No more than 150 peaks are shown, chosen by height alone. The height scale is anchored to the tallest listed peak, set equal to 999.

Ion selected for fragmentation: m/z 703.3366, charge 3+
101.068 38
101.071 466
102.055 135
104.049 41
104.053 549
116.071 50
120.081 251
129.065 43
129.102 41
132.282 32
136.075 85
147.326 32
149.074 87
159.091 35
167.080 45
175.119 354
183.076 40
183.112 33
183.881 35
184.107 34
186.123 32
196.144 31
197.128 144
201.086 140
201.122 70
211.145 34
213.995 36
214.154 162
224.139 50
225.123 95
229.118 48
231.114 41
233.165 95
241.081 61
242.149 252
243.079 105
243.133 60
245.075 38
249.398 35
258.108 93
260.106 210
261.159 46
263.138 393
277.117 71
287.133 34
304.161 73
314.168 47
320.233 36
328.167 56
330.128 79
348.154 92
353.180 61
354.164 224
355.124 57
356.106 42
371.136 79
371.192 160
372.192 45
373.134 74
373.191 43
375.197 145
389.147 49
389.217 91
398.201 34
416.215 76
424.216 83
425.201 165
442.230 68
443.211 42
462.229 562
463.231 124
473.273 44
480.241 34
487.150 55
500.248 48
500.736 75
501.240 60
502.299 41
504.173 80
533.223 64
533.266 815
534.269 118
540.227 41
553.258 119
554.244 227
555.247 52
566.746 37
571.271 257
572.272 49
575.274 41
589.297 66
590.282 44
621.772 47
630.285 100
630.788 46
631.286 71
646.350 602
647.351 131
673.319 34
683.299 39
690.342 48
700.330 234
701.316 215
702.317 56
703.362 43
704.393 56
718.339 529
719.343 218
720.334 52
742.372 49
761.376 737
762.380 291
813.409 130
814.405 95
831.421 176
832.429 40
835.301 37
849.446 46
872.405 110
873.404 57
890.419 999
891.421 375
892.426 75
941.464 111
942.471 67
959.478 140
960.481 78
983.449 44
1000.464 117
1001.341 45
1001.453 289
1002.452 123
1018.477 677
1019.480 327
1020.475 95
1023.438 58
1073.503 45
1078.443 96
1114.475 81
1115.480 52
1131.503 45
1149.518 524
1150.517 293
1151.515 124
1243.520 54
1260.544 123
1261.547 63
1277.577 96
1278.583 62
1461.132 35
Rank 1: QLEAEFLQMQEDLASAER
Confidence: near certain
Competing matches: none
Theoretical neutral mass: 2106.9892 Da; Share of listed intensity explained: 84%; Backbone bonds with an ion: 16 of 17; Precursor neutral mass: 2106.988 Da
Fragment annotation: 175.119 y1; 304.161 y2; 375.197 y3; 462.229 y4; 533.266 y5; 646.350 y6; 761.376 y7; 890.419 y8; 1018.477 y9; 1149.518 y10; 1277.577 y11; 242.149 b2; 371.192 b3; 442.230 b4; 571.271 b5; 718.339 b6; 831.421 b7; 959.478 b8; 287.133 y2-NH3; 872.405 y8-H2O; 1000.464 y9-H2O; 1001.453 y9-NH3; 500.736 y9-H2O++; 1131.503 y10-H2O; 566.746 y10-NH3++; 1260.544 y11-NH3; 630.285 y11-H2O++; 224.139 b2-H2O; 225.123 b2-NH3; 353.180 b3-H2O; 354.164 b3-NH3; 424.216 b4-H2O; 425.201 b4-NH3; 553.258 b5-H2O; 554.244 b5-NH3; 700.330 b6-H2O; 701.316 b6-NH3; 813.409 b7-H2O; 941.464 b8-H2O; 1073.503 b9-NH3; 101.071 a1; 214.154 a2; 690.342 a6; 183.076 internal EA-H2O; 201.086 internal EA; 201.122 internal DL-CO; 229.118 internal DL; 233.165 internal FL-CO; 243.133 internal LE; 245.075 internal ED; 258.108 internal QE; 260.106 internal QM; 261.159 internal FL; 277.117 internal EF; 314.168 internal LEA; 330.128 internal EAE; 348.154 internal AEF; 355.124 internal QED-H2O; 371.136 internal MQE-H2O; 373.134 internal QED; 373.191 internal LQM; 389.147 internal MQE; 389.217 internal FLQ; 443.211 internal LEAE; 504.173 internal MQED; 102.055 immonium E; 104.053 immonium M; 120.081 immonium F; 372.192 b3 13C; 463.231 y4 13C; 501.240 y9-H2O++ 13C; 534.269 y5 13C; 555.247 b5-NH3 13C; 572.272 b5 13C; 630.788 y11-H2O++ 13C; 631.286 y11-H2O++ 13C2; 647.351 y6 13C; 702.317 b6-NH3 13C; 719.343 b6 13C; 762.380 y7 13C; 814.405 b7-H2O 13C; 832.429 b7 13C; 873.404 y8-H2O 13C; 891.421 y8 13C; 892.426 y8 13C2; 942.471 b8-H2O 13C; 960.481 b8 13C; 1002.452 y9-NH3 13C; 1019.480 y9 13C; 1020.475 y9 13C2; 1150.517 y10 13C; 1151.515 y10 13C2; 1261.547 y11-NH3 13C; 1278.583 y11 13C

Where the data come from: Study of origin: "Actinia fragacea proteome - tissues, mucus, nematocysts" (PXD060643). In terms of species, the sample is from Actinia fragacea. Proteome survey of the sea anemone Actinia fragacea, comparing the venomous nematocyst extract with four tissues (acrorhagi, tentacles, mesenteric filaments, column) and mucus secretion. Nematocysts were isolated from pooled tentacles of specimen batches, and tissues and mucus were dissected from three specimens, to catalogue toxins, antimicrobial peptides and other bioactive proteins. Sample conditions: extract: SDT buffer protein extract, trypsin digest. Digested with trypsin. Data acquired on Q Exactive HF.